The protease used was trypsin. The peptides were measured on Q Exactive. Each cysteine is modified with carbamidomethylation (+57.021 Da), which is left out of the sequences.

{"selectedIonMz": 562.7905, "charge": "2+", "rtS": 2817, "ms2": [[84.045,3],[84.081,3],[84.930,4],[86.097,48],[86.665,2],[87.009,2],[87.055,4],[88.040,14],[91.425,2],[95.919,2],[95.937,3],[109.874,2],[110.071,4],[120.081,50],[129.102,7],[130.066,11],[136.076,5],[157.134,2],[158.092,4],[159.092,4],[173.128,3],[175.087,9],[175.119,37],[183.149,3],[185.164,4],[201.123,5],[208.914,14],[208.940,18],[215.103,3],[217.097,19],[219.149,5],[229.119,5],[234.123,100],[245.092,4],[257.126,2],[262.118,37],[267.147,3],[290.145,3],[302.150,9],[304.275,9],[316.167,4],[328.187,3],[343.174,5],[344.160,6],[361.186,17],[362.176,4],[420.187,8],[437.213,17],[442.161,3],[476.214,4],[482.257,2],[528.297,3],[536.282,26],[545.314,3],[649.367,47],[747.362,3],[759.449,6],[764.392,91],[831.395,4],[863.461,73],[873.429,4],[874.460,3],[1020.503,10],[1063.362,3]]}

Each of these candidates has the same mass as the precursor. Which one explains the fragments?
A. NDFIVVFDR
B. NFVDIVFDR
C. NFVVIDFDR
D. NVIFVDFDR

Selected: B, NFVDIVFDR. Tally of matched b and y ions: 4 for A, 10 for B, 7 for C and 3 for D.

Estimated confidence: very strong, 99%
Peak annotations: a2+ 234.12, y6+ 764.39, y7+ 863.46, F immonium 120.08, L/I immonium 86.10, y5+ 649.37, b2+ 262.12, y1+ 175.12, y4+ 536.28, b3+ 361.19, y3+ 437.21, D immonium 88.04, y3-NH3+ 420.19, b3-NH3+ 344.16, internal-DI-CO 201.12, internal-DI 229.12, b3-H2O+ 343.17, b4+ 476.21, b2-NH3+ 245.09, a1+ 87.06, y1-NH3+ 158.09, internal-VDI 328.19, y6-NH3+ 747.36, internal-VD 215.10, y2+ 290.15